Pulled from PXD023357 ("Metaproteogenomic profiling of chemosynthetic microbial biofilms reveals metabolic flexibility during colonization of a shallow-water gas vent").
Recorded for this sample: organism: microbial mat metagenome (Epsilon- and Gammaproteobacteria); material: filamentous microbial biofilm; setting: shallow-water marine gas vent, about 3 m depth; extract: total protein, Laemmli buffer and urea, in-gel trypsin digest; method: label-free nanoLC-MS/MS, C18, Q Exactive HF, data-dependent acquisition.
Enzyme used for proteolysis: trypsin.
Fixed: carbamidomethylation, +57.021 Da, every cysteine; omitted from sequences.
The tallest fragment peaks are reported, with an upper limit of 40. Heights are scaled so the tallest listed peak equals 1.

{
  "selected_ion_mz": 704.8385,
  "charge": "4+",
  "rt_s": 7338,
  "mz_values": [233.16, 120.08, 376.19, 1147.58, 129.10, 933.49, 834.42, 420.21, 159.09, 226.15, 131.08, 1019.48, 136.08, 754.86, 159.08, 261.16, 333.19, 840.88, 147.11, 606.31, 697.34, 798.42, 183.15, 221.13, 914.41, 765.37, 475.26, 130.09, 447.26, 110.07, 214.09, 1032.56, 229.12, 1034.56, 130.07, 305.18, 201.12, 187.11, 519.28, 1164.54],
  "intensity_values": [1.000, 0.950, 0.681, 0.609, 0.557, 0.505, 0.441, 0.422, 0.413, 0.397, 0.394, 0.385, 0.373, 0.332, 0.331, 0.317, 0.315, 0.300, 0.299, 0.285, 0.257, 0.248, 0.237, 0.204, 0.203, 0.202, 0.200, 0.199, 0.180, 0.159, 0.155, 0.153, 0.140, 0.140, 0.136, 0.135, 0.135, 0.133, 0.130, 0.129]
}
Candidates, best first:
* SATFMPKPLYGDN(+0.98)GNGMHVHQSIWK	85%
* SATFMPKPLYGDNGN(+0.98)GMHVHQSIWK	5%
These differ only in where the modification sits.
Molecular formula: C126H186N34O36S2
Precursor error: +1.4 ppm
Matched intensity: 50%
Peak annotations under the best match: imm. H at 110.07; imm. F at 120.08; y1-18 at 129.10; y1-17 at 130.09; a2 at 131.08; imm. Y at 136.08; y1 at 147.11; b2 at 159.08; imm. W at 159.09; int SI at 201.12; int PK at 226.15; y2 at 333.19; y12^2+ at 697.34; y13^2+ at 754.86; y6 at 798.42; y15^2+ at 840.88; y8 at 1034.56; y9-18 at 1147.58